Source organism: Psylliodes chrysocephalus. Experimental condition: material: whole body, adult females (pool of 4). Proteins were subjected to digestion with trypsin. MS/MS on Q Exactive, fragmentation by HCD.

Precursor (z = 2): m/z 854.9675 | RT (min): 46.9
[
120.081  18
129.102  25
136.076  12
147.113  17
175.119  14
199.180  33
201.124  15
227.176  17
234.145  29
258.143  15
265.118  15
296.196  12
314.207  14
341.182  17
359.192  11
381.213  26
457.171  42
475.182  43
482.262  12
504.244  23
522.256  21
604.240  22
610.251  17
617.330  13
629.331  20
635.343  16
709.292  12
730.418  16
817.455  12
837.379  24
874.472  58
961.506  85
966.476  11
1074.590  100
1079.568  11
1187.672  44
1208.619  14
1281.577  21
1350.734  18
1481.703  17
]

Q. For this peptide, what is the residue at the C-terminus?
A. Residue: arginine (R).

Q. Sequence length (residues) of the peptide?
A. 16 residues.

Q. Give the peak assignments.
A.
  175.119 y(1)
  730.418 y(6)
  817.455 y(7)
  874.472 y(8)
  961.506 y(9)
  1074.590 y(10)
  1187.672 y(11)
  1350.734 y(12)
  258.143 b(3)
  359.192 b(4)
  522.256 b(5)
  635.343 b(6)
  341.182 b(4)-H2O
  504.244 b(5)-H2O
  617.330 b(6)-H2O
  199.180 IL-CO internal
  201.124 VT internal
  227.176 IL internal
  265.118 TY internal
  296.196 ILS-H2O internal
  314.207 ILS internal
  136.076 imm Y

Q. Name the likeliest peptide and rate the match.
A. TGVTYILSGSSQQVIR (prob. 99%)